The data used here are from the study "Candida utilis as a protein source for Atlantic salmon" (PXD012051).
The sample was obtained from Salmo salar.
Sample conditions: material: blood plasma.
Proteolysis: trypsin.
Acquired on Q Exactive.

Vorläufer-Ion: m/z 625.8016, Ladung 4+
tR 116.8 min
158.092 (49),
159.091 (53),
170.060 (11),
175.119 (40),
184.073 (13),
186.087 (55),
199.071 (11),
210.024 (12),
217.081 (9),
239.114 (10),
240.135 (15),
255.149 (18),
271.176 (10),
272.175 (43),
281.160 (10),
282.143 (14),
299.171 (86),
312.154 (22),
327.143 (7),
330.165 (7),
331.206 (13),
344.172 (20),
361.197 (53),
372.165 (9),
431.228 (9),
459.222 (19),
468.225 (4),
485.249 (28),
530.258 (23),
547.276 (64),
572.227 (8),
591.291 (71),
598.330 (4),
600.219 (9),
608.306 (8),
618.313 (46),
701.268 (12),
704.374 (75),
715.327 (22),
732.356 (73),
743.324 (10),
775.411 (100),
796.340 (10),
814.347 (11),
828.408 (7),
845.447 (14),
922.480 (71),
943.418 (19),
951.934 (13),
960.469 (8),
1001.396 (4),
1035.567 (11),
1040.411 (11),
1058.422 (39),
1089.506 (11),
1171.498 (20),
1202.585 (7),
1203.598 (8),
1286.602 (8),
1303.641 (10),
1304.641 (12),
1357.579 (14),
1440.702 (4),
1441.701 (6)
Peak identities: y1+ = 175.119, y2+ = 361.197, y3+ = 547.276, y4+ = 618.313, y5+ = 732.356, y6+ = 845.447, y7+ = 960.469, y8+ = 1089.506, y9+ = 1202.585, y10+ = 1303.641, y11+ = 1440.702, y16++ = 951.934, b2+ = 186.087, b3+ = 299.171, b4+ = 485.249, b5+ = 598.330, y2-NH3+ = 344.172, y5-NH3+ = 715.327, y6-NH3+ = 828.408, y16-NH3++ = 943.418, b3-H2O+ = 281.160, b3-NH3+ = 282.143, b4-NH3+ = 468.225, a2+ = 158.092, a3+ = 271.176, int. TH = 239.114, int. NAW = 372.165, immonium W = 159.091, y9+ iso1 = 1203.598, y10+ iso1 = 1304.641, y11+ iso1 = 1441.701
Match: NAIWIGGSC[Carbamidomethyl]THTLEDINAWWR
P(correct): 99%
Chemical formula: C112H162N32O32S | Error: +0.8 ppm | Backbone bonds with an ion: 15 of 20 | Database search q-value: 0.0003
Looks chimeric with: ESLFAIMEVGR (2+), giving b2+ = 217.081, b3+ = 330.165, y3+ = 331.206, y5+ = 591.291, y6+ = 704.374, y7+ = 775.411, y8+ = 922.480, y9+ = 1035.567